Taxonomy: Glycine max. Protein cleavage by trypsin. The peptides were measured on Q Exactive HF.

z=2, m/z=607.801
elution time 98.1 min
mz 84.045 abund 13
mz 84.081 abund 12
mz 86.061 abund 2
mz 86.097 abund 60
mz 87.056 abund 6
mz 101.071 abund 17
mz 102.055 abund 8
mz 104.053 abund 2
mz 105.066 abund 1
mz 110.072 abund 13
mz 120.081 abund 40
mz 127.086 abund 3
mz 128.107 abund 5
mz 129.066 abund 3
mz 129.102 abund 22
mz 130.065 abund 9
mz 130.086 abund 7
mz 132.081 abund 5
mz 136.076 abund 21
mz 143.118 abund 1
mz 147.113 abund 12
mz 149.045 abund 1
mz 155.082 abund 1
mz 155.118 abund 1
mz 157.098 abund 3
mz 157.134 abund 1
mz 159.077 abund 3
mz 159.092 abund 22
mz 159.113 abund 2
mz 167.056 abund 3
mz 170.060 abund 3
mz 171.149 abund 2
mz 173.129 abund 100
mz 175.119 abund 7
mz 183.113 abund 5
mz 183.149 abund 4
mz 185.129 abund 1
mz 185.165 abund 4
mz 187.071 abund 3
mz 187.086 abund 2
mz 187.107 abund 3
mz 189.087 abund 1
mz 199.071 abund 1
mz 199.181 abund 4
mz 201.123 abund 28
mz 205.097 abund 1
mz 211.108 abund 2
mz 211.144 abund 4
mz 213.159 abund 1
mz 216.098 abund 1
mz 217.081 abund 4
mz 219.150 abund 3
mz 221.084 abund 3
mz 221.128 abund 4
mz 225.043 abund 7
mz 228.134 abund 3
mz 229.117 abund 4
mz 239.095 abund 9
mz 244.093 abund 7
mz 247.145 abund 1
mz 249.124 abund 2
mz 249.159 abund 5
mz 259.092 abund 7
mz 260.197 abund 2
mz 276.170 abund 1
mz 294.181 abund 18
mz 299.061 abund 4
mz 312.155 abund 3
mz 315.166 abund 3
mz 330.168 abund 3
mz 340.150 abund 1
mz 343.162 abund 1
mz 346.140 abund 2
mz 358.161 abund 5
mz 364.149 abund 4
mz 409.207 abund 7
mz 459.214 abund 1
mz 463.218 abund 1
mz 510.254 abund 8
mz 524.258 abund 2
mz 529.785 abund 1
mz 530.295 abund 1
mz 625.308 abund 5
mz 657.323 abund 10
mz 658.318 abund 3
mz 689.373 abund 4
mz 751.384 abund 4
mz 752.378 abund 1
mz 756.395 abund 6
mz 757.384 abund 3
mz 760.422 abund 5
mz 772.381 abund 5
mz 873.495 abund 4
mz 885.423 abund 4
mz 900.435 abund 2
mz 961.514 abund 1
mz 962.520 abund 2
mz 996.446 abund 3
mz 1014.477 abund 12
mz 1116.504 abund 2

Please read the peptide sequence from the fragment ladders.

Given a precursor m/z of 607.801 and a charge of 2+, the neutral mass equals 1213.587 Da.

y ions read from the C-terminal end; the starting point is water plus a proton (19.018):
y1 147.113: +128.095 = K
y2 294.181: +147.068 = F
y3 409.207: +115.026 = D
y4 510.254: +101.047 = T
y5 657.323: +147.069 = F
y6 756.395: +99.072 = V
y8 1014.477: +258.082 = a gap consistent with E + E
Taking the last y ion from MH+ leaves 200.12 = possibly L/I + S, or T + V (order not shown)

b series, reading in from the N-terminus, initial value a proton (1.007):
b2 201.123: +200.116 = possibly L/I + S, or T + V (order not shown)
b3 330.168: +129.045 = E
b4 459.214: +129.046 = E

So far the sequence reads [gap 200.116]EEVFTDFK, with masses in place of the unread parts.

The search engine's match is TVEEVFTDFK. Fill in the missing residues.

The gap of 200.116 is TV, calculated 200.116.
Total: 1213.587 Da calculated, 1213.587 Da from the precursor.

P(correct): 99%
Fragment matches:
84.045	E-H2O immonium
84.081	K-NH3 immonium
102.055	E immonium
120.081	F immonium
129.102	y1-H2O+
130.086	y1-NH3+
147.113	y1+
173.129	a2+
183.113	b2-H2O+
201.123	b2+
276.170	y2-H2O+
294.181	y2+
312.155	b3-H2O+
330.168	b3+
340.150	int. VEE-H2O
346.140	int. FTD-H2O
358.161	int. VEE
364.149	int. FTD
409.207	y3+
459.214	b4+
463.218	int. VFTD
510.254	y4+
657.323	y5+
756.395	y6+
1014.477	y8+